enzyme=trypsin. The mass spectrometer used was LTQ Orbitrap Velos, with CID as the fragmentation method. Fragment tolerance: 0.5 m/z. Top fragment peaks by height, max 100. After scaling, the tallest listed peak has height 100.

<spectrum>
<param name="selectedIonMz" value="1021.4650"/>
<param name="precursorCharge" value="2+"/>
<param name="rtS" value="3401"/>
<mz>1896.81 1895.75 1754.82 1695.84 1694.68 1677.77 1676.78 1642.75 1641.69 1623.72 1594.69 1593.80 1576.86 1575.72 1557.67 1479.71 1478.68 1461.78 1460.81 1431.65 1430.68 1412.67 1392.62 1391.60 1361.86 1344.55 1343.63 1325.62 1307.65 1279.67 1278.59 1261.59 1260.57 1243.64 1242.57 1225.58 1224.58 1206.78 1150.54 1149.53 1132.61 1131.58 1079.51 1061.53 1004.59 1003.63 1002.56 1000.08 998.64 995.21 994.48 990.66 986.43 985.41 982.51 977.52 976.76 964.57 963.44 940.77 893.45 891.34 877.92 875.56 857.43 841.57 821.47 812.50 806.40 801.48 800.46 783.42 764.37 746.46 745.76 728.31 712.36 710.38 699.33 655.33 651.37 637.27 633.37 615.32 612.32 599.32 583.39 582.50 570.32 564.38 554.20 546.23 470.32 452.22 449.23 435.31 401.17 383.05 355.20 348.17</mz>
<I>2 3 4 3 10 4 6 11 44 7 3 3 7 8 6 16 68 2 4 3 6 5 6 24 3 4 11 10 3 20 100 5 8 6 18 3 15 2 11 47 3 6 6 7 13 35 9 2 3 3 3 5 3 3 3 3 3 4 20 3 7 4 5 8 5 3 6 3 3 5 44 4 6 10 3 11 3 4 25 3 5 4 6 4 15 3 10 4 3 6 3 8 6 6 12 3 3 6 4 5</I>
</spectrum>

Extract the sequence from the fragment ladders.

The 2+ precursor at m/z 1021.4650 corresponds to a neutral mass of 2040.915 Da.

Reading the y ions from the C-terminus, with water plus a proton (19.018) as the start:
y ion 348.17: +329.15 = residues left unassigned
y ion 449.23: +101.06 = T
y ion 612.32: +163.09 = Y
y ion 699.33: +87.01 = S
y ion 800.46: +101.13 = T
y ion 963.44: +162.98 = Y
y ion 1149.53: +186.09 = a gap (could be W, or A + D, or E + G, or S + V, in either order)
y ion 1278.59: +129.06 = E
y ion 1391.60: +113.01 = L/I
y ion 1478.68: +87.08 = S
y ion 1641.69: +163.01 = Y
y ion 1754.82: +113.13 = L/I
From the last y ion to the whole peptide (MH+): 287.10 = a gap (could be C(+71.04) + L/I, or M + R, or T + W, in either order)

b ladder (N-terminus first), start = proton (1.007):
b ion 401.17: +400.16 = residues left unassigned
b ion 564.38: +163.21 = Y
b ion 651.37: +86.99 = S
b ion 764.37: +113.00 = L/I
b ion 893.45: +129.08 = E
b ion 1079.51: +186.06 = a gap (could be W, or A + D, or E + G, or S + V, in either order)
b ion 1242.57: +163.06 = Y
b ion 1343.63: +101.06 = T
b ion 1430.68: +87.05 = S
b ion 1593.80: +163.12 = Y
b ion 1694.68: +100.88 = T
b ion 1895.75: +201.07 = a gap (could be N + S, in either order)
Interval from the last b ion to the full peptide (MH+ less H2O): 128.16 = K/Q

Reading, N- to C-terminus: <287.10>LYSLE<186.06>YTSYT<201.07>(K/Q) (unresolved stretches are given as masses). Read L as L or I.

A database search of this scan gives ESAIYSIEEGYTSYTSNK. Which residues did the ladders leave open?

Gap 287.10 -> ESA (287.112)
Gap 186.06 -> EG (186.064)
Gap 201.07 -> SN (201.075)
Calculated mass 2040.916 Da; observed 2040.915 Da.

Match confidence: 0.99
Fragment assignments:
- y3, 348.17
- b4, 401.17
- y4, 449.23
- b5-H2O, 546.23
- b5, 564.38
- y5, 612.32
- b6-H2O, 633.37
- b6, 651.37
- y6, 699.33
- b7-H2O, 746.46
- b7, 764.37
- y7-NH3, 783.42
- y7, 800.46
- y7 13C, 801.48
- y14 2+, 821.47
- b8-H2O, 875.56
- y15 2+, 877.92
- b8, 893.45
- y8, 963.44
- y8 13C, 964.57
- a9, 994.48
- y9-H2O, 1002.56
- b10-H2O, 1061.53
- b10, 1079.51
- y10-H2O, 1131.58
- y10-H2O 13C, 1132.61
- y10, 1149.53
- y10 13C, 1150.54
- b11-H2O, 1224.58
- b11-H2O 13C, 1225.58
- b11, 1242.57
- b11 13C, 1243.64
- y11-H2O, 1260.57
- y11, 1278.59
- y11 13C, 1279.67
- b12-H2O, 1325.62
- b12, 1343.63
- b12 13C, 1344.55
- y12, 1391.60
- y12 13C, 1392.62
- b13-H2O, 1412.67
- b13, 1430.68
- b13 13C, 1431.65
- y13, 1478.68
- y13 13C, 1479.71
- b14-H2O, 1575.72
- b14-H2O 13C, 1576.86
- b14, 1593.80
- b14 13C, 1594.69
- y14-H2O, 1623.72
- y14, 1641.69
- y14 13C, 1642.75
- b15-H2O, 1676.78
- b15-H2O 13C, 1677.77
- b15, 1694.68
- b15 13C, 1695.84
- y15, 1754.82
- b17, 1895.75
- b17 13C, 1896.81